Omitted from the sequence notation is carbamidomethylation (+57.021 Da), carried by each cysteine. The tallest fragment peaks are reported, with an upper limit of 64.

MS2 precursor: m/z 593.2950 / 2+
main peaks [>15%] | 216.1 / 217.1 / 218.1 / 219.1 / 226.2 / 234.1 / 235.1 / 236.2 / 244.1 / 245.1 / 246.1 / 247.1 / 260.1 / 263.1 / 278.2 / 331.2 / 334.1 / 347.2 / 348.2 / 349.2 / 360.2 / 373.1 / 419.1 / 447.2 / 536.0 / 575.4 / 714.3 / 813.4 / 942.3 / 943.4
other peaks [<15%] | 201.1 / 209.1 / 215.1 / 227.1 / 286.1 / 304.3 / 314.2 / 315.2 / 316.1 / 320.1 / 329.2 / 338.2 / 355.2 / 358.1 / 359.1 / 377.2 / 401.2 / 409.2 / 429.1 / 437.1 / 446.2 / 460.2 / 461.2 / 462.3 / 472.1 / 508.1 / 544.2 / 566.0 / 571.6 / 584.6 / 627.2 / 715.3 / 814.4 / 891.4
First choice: DKEVSSYVMK [very high, 99%]
Modified residues: none | Explained intensity: 28% | Cleavages seen: 7 of 9 | Species: Bacillus subtilis | Observed mass: 1184.575 Da | Order not shown by the fragments: S6-Y7, M9-K10
Fragment assignments: 216.1 -> a2 | 226.2 -> b2-H2O | 244.1 -> b2 | 260.1 -> y2-H2O | 278.2 -> y2 | 314.2 -> y5++ | 355.2 -> b3-H2O | 359.1 -> y3-H2O | 360.2 -> y3-NH3 | 373.1 -> b3 | 377.2 -> y3 | 472.1 -> b4 | 536.0 -> y9++ | 627.2 -> y5 | 714.3 -> y6 | 715.3 -> y6 M+1 | 813.4 -> y7 | 814.4 -> y7 M+1 | 891.4 -> b8-NH3 | 942.3 -> y8 | 943.4 -> y8 M+1

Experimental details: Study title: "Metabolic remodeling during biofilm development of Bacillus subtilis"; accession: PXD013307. The sample originates from Bacillus subtilis subsp. subtilis NCIB 3610 = ATCC 6051 = DSM 10. Enzymatic digestion was performed using trypsin. Fragment ions were generated by HCD. Low-resolution MS/MS; allow 0.5 m/z on fragment masses.